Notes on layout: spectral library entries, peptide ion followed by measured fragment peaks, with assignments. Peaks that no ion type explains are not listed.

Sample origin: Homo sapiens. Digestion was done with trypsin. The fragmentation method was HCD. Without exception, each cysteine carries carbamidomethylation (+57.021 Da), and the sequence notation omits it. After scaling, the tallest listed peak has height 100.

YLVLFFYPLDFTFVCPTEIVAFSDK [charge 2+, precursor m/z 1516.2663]
213.159[9] int. LV
249.160[15] a2
261.159[16] int. LF
267.149[6] int. FF-CO
277.155[51] b2
283.144[6] int. FY-CO
295.143[12] int. FF
311.139[13] int. FY
326.172[17] int. PLD
326.242[9] int. LVL
349.171[19] y3
360.229[14] int. VLF
376.223[58] b3
408.228[18] int. LFF
441.234[8] int. PTEI
458.206[19] int. FFY
461.312[7] a4
473.241[7] int. PLDF
489.306[17] b4
496.239[22] y4
507.297[8] int. VLFF
540.304[6] int. PTEIV
567.278[37] y5
571.292[24] int. LFFY
574.288[6] int. PLDFT
608.385[15] a5
611.344[6] int. PTEIVA
636.383[22] b5
666.345[24] y6
721.357[8] int. PLDFTF
755.451[12] a6
779.426[17] y7
783.453[19] b6
908.479[7] y8
946.501[12] b7
1106.574[57] y10
1249.595[6] y11-NH3
1266.605[72] y11
1365.675[27] y12
1512.746[23] y13
1613.782[21] y14
1760.848[21] y15
1875.867[13] y16
1988.960[5] y17
2068.026[7] y18-H2O
2086.026[100] y18
2396.186[7] y20
Confidence in the match: 99%

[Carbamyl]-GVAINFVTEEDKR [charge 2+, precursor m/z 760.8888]
120.081[8] F immonium
143.118[2] int. VA-CO
157.133[5] int. AI-CO
171.113[4] int. VA
172.108[6] a2
173.128[3] int. VT-CO
175.119[17] y1
183.113[2] int. VT-H2O
185.129[4] int. AI
200.103[50] b2
200.139[2] int. IN-CO
201.124[3] int. VT
228.134[8] int. IN
234.123[2] int. NF-CO
243.146[4] a3
262.117[2] int. NF
271.140[100] b3
299.172[6] int. AIN
303.214[30] y2
356.229[2] a4
361.189[2] int. NFV
384.224[19] b4
418.244[4] y3
446.239[2] int. AINF
462.232[4] int. NFVT
498.268[5] b5
512.259[3] y8^2
547.284[5] y4
569.281[7] y9^2
625.821[5] y10^2
645.336[12] b6
661.342[6] y11^2
676.327[8] y5
752.373[4] parent-NH3^2
777.373[31] y6
858.425[2] y7-H2O
859.414[3] y7-NH3
876.441[26] y7
1023.510[23] y8
1120.529[10] y9-NH3
1137.553[53] y9
1233.614[3] y10-NH3
1250.637[14] y10
1304.636[2] y11-NH3
1321.674[5] y11
Confidence in the match: 99%

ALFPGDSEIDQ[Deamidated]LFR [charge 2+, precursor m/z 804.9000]
120.081[100] F immonium
157.134[28] a2
175.119[40] y1
185.129[45] b2
270.108[11] int. PGD
322.188[7] y2
435.268[7] y3
564.319[13] y4
639.302[86] y11^2
679.345[10] y5
712.841[26] y12^2
792.430[26] y6
921.469[15] y7
1008.504[37] y8
1180.555[54] y10
1277.610[90] y11
Confidence in the match: 99%